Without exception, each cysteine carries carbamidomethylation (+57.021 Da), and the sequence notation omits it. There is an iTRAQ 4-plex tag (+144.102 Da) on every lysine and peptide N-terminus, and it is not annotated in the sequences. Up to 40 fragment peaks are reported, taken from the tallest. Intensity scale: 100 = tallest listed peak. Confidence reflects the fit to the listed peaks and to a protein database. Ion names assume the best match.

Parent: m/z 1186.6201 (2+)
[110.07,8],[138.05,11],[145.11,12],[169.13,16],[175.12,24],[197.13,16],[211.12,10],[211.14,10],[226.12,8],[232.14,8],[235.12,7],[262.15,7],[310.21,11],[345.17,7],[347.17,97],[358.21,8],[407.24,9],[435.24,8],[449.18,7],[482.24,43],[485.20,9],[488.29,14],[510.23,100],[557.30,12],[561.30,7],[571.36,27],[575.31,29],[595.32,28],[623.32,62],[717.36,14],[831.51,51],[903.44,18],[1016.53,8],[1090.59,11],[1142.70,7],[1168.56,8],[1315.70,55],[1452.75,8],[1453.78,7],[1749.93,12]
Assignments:
175.12  y1 +R
262.15  y2 +S
571.36  y5 +PVL
831.51  y7 +FL
1090.59  y10 +GSD
1315.70  y12 +PQ
1452.75  y13 +H
1749.93  y16 +PVT
232.14  b1 +S
347.17  b2 +D
510.23  b3 +Y
623.32  b4 +L
358.21  y3-NH3
482.24  a3
595.32  a4
169.13  int. PV-CO
197.13  int. PV
211.14  int. LP
226.12  int. PQ
235.12  int. HP
310.21  int. LPV
435.24  int. PVTH
485.20  int. PQGSD
110.07  immonium H
145.11  tag ion
Sequence: SDYLPVTHPQGSDFLPVLSR
Estimated probability: 99%
Other candidates: none close
Mods: only the fixed ones
Chemical formula: C105[13C]3H166N27[15N]O32
Error: -1.6 ppm
Explained intensity: 79%
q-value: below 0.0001
Protein match: Stabilizer of axonemal microtubules 4 (Saxo4, Q148A4)
Residues: 240-259
Taxon: Mus musculus
Neutral mass: 2371.226 Da
Stretches of unproven order: P5-T7, P9-Q10, G11-D13, F14-L15, P16-L18

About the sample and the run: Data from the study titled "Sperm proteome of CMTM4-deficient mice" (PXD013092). Sample origin: Mus musculus. Sample conditions: material: sperm; itraq mix: Cmtm4 knockout and wild type. The protease here was trypsin. Acquired on Q Exactive.